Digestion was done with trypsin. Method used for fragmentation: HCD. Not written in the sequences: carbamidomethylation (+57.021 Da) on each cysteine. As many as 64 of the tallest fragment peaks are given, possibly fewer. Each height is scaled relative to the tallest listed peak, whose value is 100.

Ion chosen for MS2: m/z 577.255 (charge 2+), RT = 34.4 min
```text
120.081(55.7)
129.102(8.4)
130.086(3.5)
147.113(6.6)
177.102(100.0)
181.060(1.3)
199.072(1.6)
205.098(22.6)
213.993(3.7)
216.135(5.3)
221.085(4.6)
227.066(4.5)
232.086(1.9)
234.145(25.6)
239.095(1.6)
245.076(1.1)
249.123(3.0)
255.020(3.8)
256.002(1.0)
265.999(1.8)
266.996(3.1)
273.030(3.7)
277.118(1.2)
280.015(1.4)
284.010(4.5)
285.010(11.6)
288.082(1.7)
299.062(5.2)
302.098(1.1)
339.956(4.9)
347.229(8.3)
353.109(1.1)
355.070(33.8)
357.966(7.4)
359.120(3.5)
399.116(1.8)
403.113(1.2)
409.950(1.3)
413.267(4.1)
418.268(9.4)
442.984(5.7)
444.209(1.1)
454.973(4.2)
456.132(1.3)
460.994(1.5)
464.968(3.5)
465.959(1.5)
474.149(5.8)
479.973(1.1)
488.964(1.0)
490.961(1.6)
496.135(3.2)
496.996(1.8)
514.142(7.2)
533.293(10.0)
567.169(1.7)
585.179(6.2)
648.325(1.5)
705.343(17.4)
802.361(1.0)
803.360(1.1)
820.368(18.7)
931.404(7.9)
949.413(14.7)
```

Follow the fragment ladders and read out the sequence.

Taking the precursor at m/z 577.255 with its charge of 2+, we get a neutral mass of 1152.495 Da.

From the C-terminus, the y series, with water plus one proton (19.018) as its origin:
y1 147.113: +128.095 = K
y2 234.145: +87.032 = S
y3 347.229: +113.084 = L/I
y4 418.268: +71.039 = A
y5 533.293: +115.025 = D
y6 648.325: +115.032 = D
y7 705.343: +57.018 = G
y8 820.368: +115.025 = D
y9 949.413: +129.045 = E
From the last y ion up to MH+: 204.09 = a gap (could be F + G, in either order)

These singly charged ions give only part of the sequence: <204.09>EDGDDALSK. L = Leu or Ile.

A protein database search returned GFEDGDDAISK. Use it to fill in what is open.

204.09 Da is GF, whose residues add up to 204.090.
Peptide mass: 1152.493 Da (calculated).

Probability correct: 0.99
Peaks accounted for: F immonium at 120.081, y1-18 at 129.102, y1-17 at 130.086, y1 at 147.113, a2 at 177.102, b2 at 205.098, y2-18 at 216.135, int(ED-18) at 227.066, y2 at 234.145, int(ED) at 245.076, int(FE-28) at 249.123, int(FE) at 277.118, int(DGD) at 288.082, int(EDG) at 302.098, y3 at 347.229, int(GDDA) at 359.120, int(DGDD) at 403.113, y4 at 418.268, y5 at 533.293, y6 at 648.325, y7 at 705.343, y8-18 at 802.361, y8 at 820.368, y9-18 at 931.404, y9 at 949.413